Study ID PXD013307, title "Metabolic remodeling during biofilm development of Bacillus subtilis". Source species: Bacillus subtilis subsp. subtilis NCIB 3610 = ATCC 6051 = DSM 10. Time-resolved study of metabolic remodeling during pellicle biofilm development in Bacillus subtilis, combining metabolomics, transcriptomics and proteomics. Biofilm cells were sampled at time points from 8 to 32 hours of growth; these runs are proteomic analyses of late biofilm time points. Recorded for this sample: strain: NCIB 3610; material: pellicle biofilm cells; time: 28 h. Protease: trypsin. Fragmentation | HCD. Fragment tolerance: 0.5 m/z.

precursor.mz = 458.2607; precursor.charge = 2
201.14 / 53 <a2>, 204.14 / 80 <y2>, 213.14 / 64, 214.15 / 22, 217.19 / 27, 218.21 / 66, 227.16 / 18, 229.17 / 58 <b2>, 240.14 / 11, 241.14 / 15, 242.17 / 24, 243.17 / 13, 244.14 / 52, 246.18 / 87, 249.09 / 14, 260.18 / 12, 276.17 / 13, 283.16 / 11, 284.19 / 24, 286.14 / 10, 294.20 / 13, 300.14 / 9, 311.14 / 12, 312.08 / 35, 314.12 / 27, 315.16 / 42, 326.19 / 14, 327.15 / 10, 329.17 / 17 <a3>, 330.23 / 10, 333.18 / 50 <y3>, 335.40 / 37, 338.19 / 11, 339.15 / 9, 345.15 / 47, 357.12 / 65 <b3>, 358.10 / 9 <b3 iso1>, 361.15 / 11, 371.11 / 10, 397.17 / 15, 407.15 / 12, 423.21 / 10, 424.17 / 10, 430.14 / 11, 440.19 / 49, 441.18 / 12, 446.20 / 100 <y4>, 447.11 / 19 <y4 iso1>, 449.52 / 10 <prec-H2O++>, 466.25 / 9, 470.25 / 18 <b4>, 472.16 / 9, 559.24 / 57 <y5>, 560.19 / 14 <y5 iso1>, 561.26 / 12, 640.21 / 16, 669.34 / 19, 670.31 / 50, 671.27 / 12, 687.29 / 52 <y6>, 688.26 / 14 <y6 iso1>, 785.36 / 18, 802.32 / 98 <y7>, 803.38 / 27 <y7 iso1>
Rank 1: LDQILEGK - 99%
Modifications: none
Chemical formula: C40H70N10O14
Theoretical neutral mass: 914.5073 Da
Error: -0.5 ppm
Intensity explained: 42%
Bond coverage: 6 of 7
Protein match: Peptide chain release factor 1 (prfA, P45872)
Species: Bacillus subtilis
Order not fixed by the main ion series: G7-K8